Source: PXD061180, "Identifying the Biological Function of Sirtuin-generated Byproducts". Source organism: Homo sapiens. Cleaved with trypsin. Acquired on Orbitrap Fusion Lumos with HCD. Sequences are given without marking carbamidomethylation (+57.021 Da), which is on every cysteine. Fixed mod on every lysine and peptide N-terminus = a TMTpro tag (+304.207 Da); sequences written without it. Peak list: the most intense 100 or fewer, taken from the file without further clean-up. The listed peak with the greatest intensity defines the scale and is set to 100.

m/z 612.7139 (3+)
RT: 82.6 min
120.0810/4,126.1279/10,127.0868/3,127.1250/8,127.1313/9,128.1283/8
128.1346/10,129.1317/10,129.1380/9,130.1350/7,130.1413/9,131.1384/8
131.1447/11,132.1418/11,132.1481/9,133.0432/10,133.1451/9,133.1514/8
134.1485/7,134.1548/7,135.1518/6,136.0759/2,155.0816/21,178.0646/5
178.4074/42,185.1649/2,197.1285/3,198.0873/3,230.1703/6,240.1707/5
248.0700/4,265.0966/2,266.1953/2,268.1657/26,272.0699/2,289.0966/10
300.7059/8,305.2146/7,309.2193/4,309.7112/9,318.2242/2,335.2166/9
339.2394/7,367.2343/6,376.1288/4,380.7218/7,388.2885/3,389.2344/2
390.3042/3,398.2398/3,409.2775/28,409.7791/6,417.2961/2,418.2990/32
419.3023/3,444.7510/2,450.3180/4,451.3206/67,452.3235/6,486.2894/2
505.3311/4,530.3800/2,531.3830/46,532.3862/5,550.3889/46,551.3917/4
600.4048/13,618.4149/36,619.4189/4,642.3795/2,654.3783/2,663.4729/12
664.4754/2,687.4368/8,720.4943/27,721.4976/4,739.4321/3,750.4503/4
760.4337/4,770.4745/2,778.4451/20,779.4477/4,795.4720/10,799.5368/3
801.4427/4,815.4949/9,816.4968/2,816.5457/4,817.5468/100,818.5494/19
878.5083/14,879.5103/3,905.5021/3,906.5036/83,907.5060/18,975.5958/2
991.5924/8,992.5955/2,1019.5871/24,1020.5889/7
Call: LLSCQIPGLVK
P(correct): 99%
Modifications: only the fixed ones | Molecular formula: C71[13C]14H148N16[15N]4O21S | Calculated mass: 1835.1200 Da | Mass error: -0.1 ppm | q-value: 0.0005 | Protein: Clustered mitochondria protein homolog (CLUH, O75153) | Protein's organism: Homo sapiens
Explained peaks:
126.1279: reporter ion
127.0868: int(PG-CO)
127.1250: reporter ion
127.1313: reporter ion
128.1283: reporter ion
128.1346: reporter ion
129.1317: reporter ion
129.1380: reporter ion
130.1350: reporter ion
130.1413: reporter ion
131.1384: reporter ion
131.1447: reporter ion
132.1418: reporter ion
132.1481: reporter ion
133.0432: imm C(cam)
133.1451: reporter ion
133.1514: reporter ion
134.1485: reporter ion
134.1548: reporter ion
135.1518: reporter ion
155.0816: int(PG)
248.0700: int(SC)
268.1657: int(IPG)
289.0966: int(CQ)
305.2146: whole tag
367.2343: int(PGLV)
376.1288: int(SCQ)
390.3042: a1
409.2775: y5^2+
409.7791: y5^2+ M+1
418.2990: b1
419.3023: b1 M+1
451.3206: y1
452.3235: y1 M+1
531.3830: b2
532.3862: b2 M+1
550.3889: y2
551.3917: y2 M+1
600.4048: b3-H2O
618.4149: b3
619.4189: b3 M+1
663.4729: y3
664.4754: y3 M+1
720.4943: y4
721.4976: y4 M+1
750.4503: a4
760.4337: b4-H2O
778.4451: b4
779.4477: b4 M+1
817.5468: y5
818.5494: y5 M+1
878.5083: a5
879.5103: a5 M+1
906.5036: b5
907.5060: b5 M+1
991.5924: a6
992.5955: a6 M+1
1019.5871: b6
1020.5889: b6 M+1